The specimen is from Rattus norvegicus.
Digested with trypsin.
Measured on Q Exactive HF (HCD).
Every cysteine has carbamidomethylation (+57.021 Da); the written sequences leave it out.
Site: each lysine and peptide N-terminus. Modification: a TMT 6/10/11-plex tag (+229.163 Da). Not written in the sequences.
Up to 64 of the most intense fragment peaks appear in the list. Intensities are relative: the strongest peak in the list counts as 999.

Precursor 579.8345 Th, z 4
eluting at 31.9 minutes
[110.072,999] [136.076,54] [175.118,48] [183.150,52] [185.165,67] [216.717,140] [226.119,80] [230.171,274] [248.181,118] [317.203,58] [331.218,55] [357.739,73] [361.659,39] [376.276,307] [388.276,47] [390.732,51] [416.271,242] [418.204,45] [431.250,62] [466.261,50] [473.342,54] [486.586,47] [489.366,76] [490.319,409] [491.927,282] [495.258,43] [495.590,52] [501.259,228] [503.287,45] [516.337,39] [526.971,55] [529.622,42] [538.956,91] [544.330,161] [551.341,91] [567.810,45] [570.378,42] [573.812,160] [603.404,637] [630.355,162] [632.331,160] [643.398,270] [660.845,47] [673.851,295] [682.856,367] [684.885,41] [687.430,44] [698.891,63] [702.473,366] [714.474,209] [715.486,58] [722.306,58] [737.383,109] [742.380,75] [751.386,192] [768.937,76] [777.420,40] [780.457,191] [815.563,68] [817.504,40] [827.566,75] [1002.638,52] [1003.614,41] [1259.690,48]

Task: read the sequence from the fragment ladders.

The precursor appears at m/z 579.8345 with charge 4+; its neutral mass is 2315.309 Da.

y series, read from the C-terminus, beginning at water plus a proton (19.018):
y1 376.276: +357.258 = K(+229.16)
y2 490.319: +114.043 = N
y3 603.404: +113.085 = L/I
y4 702.473: +99.069 = V
y5 815.563: +113.090 = L/I
Mass difference, last y ion to MH+: 1500.75 = an unassigned stretch

b-ion series, N-terminus onward, starting at 1.007 (a proton):
b1 317.203: +316.196 = S with the terminal +229.16
b2 431.250: +114.047 = N
b3 544.330: +113.080 = L/I
b4 643.398: +99.068 = V
b5 780.457: +137.059 = H

Across the two ladders, b 780.457 to the complement of y 815.563: 721.30 = an unassigned stretch

Combined: SNLVH<721.30>LVLNK. These steps give only the mass of each gap. Any L could be I.

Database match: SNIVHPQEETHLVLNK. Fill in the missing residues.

The gap of 721.30 is PQEETH, calculated 721.303.
The whole peptide comes to 2315.300 Da, against 2315.309 measured.

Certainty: 99%
Fragment annotation: y1 376.276, y2 490.319, y3 603.404, y4 702.473, y5 815.563, y11 2+ 768.937, b1 317.203, b2 431.250, b3 544.330, b4 643.398, b5 780.457, b5 2+ 390.732, b7 2+ 503.287, b8 2+ 567.810, b9 2+ 632.331, b10 2+ 682.856, b11 2+ 751.386, b11 3+ 501.259, b12 3+ 538.956, b10-H2O 2+ 673.851, b11-H2O 2+ 742.380, a3 516.337, internal PQ 226.119, internal PQEETH 722.306, immonium H 110.072, intact tag 230.171